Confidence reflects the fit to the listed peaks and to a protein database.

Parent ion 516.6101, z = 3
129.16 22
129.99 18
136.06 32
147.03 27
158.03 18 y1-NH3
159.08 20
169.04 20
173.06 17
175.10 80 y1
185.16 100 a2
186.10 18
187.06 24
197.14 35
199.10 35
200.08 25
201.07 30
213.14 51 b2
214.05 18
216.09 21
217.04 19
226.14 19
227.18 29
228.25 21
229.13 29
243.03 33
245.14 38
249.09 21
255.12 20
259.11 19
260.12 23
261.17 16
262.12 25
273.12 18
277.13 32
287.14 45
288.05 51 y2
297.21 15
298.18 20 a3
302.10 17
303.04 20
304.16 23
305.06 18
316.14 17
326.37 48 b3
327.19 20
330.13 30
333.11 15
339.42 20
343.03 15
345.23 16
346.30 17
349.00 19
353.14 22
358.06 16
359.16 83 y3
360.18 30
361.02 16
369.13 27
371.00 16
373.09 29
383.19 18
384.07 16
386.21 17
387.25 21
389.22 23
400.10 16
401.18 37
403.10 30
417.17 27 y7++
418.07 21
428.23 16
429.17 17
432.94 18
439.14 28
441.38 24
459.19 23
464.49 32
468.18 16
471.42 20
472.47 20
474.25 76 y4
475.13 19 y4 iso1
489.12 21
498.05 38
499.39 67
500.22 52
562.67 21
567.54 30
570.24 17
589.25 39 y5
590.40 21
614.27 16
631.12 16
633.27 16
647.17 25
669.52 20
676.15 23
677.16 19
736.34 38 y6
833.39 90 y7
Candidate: LVILM[Oxidation]EPFDDALR (confidence 99%)
Mods: oxidation on M5; Molecular formula: C70H114N16O21S; Monoisotopic mass: 1546.8065 Da; Mass error: +1.3 ppm; Protein: Long-chain-fatty-acid--CoA ligase 6 (Acsl6, P33124); Residues: 223-235; Precursor neutral mass: 1546.808 Da; Order taken from the database: L1-V2, L4-E6

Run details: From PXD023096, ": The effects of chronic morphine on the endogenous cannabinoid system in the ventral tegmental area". Sample: Rattus norvegicus. Experimental condition: strain: Sprague Dawley; material: ventral tegmental area tissue; extract: RIPA lysate, SDS-PAGE in-gel trypsin digest. The peptides were measured on Orbitrap Fusion Lumos. Expect fragment mass errors of up to 0.5 m/z.